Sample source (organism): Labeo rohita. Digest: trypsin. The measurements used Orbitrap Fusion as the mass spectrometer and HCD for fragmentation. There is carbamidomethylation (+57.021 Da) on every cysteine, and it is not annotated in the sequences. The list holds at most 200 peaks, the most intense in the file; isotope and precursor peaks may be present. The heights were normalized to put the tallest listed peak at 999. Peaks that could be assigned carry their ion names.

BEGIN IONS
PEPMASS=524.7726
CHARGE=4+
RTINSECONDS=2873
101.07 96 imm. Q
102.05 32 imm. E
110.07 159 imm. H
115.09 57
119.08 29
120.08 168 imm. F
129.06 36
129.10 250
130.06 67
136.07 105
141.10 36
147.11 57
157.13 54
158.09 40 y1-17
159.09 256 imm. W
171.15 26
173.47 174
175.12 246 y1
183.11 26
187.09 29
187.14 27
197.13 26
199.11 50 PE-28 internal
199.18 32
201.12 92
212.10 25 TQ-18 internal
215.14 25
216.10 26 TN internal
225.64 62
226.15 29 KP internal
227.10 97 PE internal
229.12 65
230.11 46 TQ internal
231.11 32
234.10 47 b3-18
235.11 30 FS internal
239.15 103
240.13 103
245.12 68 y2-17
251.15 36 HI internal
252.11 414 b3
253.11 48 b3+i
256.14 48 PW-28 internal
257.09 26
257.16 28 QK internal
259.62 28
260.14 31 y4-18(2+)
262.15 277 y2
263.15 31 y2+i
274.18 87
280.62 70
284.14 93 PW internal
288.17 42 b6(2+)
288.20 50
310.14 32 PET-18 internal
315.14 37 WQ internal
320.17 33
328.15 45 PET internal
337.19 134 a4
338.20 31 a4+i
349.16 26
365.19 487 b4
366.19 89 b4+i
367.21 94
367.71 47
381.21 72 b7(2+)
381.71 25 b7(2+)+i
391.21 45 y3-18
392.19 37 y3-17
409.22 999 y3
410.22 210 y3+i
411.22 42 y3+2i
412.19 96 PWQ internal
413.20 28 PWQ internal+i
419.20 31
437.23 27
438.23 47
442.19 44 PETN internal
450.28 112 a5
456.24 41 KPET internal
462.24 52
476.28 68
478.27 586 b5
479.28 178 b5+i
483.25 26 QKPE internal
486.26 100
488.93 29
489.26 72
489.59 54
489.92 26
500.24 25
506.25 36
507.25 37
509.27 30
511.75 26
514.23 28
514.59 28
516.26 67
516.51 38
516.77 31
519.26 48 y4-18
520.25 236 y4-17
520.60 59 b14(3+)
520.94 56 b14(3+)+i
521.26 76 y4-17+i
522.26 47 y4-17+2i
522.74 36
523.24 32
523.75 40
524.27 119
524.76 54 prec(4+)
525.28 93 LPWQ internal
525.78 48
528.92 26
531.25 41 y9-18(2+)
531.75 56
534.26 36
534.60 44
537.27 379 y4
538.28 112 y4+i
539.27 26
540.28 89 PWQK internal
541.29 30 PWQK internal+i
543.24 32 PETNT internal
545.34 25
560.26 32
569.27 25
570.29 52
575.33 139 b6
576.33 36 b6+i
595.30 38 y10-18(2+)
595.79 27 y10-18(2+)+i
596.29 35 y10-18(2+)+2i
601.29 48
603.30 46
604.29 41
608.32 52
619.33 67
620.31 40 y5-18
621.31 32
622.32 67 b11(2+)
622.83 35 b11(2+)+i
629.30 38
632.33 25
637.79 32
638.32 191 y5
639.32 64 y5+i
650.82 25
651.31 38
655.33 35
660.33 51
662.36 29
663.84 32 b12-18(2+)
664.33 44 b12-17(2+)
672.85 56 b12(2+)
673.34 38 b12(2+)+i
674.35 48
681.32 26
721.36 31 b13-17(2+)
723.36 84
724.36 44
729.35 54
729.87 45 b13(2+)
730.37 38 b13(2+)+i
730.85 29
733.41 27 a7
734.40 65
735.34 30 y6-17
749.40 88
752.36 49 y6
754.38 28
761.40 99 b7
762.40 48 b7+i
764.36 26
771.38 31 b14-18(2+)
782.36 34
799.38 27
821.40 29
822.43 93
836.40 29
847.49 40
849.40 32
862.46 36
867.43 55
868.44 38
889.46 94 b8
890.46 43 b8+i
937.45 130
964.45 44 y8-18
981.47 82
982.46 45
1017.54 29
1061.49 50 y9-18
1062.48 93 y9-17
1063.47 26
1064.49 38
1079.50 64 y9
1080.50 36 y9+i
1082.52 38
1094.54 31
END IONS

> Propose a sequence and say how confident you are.
  GGHILPWQKPETNTQFSR 99%